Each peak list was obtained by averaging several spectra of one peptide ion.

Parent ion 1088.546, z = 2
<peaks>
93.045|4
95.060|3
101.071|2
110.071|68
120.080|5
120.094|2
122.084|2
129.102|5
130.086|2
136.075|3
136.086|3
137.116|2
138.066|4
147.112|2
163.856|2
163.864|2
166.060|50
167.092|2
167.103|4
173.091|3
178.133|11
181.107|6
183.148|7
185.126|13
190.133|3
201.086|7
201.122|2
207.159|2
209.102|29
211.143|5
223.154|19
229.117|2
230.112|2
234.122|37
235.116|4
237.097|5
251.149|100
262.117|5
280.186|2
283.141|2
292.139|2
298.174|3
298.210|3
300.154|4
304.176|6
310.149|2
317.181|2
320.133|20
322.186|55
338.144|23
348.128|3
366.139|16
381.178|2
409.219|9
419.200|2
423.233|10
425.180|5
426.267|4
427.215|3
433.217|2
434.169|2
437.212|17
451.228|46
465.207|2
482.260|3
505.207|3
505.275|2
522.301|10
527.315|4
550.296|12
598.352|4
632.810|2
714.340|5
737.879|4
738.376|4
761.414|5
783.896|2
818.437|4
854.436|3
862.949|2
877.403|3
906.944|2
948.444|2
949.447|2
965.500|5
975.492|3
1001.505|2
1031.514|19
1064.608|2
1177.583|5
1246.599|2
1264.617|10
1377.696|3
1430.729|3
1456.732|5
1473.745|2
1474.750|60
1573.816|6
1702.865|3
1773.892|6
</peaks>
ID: IHAEVPLSEM(cam)FGYATQLR(cam) (confidence 60%) or something unlisted (confidence 40%)
Annotated peaks: 101.071 = Q immonium | 110.071 = H immonium | 120.080 = F immonium | 136.075 = Y immonium | 223.154 = a2 | 251.149 = b2 | 298.174 = PLS internal | 300.154 = AEV internal | 304.176 = b3-H2O | 320.133 = HAE-H2O internal | 322.186 = b3 | 338.144 = HAE internal | 423.233 = a4 | 427.215 = PLSE internal | 433.217 = b4-H2O | 437.212 = HAEV internal | 451.228 = b4 | 522.301 = a5 | 550.296 = b5 | 854.436 = y14-H2O(2+)

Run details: The specimen is from Escherichia coli. Peptide fragmentation: HCD.